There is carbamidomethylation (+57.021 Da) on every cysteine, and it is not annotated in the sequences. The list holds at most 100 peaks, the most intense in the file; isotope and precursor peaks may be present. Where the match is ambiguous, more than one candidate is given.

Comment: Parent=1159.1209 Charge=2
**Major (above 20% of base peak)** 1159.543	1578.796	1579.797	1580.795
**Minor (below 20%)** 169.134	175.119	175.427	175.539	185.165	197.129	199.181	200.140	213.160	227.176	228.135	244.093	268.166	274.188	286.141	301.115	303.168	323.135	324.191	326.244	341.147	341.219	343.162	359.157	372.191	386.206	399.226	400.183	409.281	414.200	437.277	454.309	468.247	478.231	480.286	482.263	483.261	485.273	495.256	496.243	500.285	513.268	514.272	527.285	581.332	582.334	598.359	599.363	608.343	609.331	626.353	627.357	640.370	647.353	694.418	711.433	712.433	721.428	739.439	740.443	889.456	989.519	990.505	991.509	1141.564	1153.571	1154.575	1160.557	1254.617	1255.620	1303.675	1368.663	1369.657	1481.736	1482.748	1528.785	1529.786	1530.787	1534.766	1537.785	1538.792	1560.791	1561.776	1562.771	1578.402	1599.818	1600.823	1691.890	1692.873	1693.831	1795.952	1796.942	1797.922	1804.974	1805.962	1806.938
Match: LGDQVLIPLNTYTNQFPEVR
Estimated probability: 0.90
Also possible: none in contention
PTMs: none | Chemical formula: C105H165N27O32 | Share of listed intensity explained: 70% | Bonds covered: 15 of 19
Peak assignments:
1578.796: y13
1579.797: y13 13C
1580.795: y13 13C2
626.353: b6
513.268: b5
1691.890: y14
1805.962: y15 13C
1804.974: y15
414.200: b4
400.183: internal-GDQV
485.273: a5
500.285: y4
598.359: a6
301.115: internal-GDQ
1561.776: y13-17
286.141: b3
627.357: b6 13C
496.243: b5-17
175.119: y1
609.331: b6-17
739.439: b7
1562.771: y13-17 13C
608.343: b6-18
1368.663: y11
274.188: y2
514.272: b5 13C
244.093: internal-DQ
990.505: y8
341.219: internal-QVL
213.160: internal-VL
1254.617: y10
1369.657: y11 13C
343.162: internal-DQV
647.353: y5
228.135: internal-QV
1153.571: y9
495.256: b5-18
227.176: internal-LI
326.244: internal-VLI
1255.620: y10 13C
1560.791: y13-18
199.181: internal-LI-28
721.428: b7-18
1481.736: y12
889.456: y7
740.443: b7 13C
200.140: internal-QV-28
599.363: a6 13C
991.509: y8 13C
1154.575: y9 13C
185.165: internal-VL-28
1482.748: y12 13C
386.206: y3-17

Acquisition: The biological source of the sample is Bombyx mori. enzyme=trypsin. Peptides were fragmented with HCD and the spectra were recorded on Orbitrap Exploris 480.